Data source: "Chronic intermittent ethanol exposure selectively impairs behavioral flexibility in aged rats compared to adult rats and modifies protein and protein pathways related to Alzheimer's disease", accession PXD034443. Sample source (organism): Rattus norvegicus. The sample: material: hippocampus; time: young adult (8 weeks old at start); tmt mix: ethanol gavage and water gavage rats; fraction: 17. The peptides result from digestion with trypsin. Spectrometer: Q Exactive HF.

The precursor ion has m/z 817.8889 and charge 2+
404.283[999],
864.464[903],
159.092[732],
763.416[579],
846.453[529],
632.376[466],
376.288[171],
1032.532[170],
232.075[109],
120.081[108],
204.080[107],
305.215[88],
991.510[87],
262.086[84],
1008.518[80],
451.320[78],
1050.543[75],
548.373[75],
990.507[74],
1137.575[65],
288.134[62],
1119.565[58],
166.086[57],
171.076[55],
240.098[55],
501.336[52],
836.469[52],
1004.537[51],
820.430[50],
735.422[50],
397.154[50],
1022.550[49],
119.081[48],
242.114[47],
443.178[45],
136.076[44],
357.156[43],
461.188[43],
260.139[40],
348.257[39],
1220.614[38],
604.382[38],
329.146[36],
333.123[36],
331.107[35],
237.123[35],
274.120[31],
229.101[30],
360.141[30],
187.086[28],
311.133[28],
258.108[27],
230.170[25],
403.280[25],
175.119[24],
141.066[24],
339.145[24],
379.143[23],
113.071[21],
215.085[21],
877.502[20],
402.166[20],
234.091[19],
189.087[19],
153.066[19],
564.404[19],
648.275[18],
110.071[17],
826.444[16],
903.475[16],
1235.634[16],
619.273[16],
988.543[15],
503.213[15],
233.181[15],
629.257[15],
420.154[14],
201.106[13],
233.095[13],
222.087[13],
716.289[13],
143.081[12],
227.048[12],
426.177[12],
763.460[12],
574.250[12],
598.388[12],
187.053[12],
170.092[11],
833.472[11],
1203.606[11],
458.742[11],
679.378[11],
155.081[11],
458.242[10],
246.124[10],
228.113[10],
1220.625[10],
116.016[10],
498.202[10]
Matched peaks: y1+ = 166.086, y2+ = 237.123, y3+ = 397.154, y4+ = 498.202, b1+ = 404.283, b2+ = 501.336, b3+ = 632.376, b4+ = 763.416, b5+ = 864.464, b6+ = 1050.543, b7+ = 1137.575, y3-H2O+ = 379.143, b5-H2O+ = 846.453, b6-H2O+ = 1032.532, b7-H2O+ = 1119.565, b8-H2O+ = 1220.614, a1+ = 376.288, a3+ = 604.382, a4+ = 735.422, a5+ = 836.469, a6+ = 1022.550, int ST-H2O = 171.076, int ST = 189.087, int PM-CO = 201.106, int C(cam)A-CO = 204.080, int MT-H2O = 215.085, int PM = 229.101, int C(cam)A = 232.075, int MT = 233.095, int TC(cam)-CO = 234.091, int WS-CO = 246.124, int TW-CO = 260.139, int TC(cam) = 262.086, int WS = 274.120, int TW = 288.134, int TC(cam)A = 333.123, int PMM = 360.141, int STC(cam)A = 420.154, int PMMT = 461.188, imm. F = 120.081, imm. W = 159.092, whole tag = 305.215
Candidates:
1. (tmtpro)-VPMMTWSTC(cam)AF (0.99)
Formula: C67[13C]7H112N14[15N]2O19S3
Calculated mass: 1633.7627 Da
Intensity explained: 80%
Bond coverage: 10 of 10
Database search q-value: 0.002
Observed mass: 1633.763 Da
Cleavage: one end was not made by the enzyme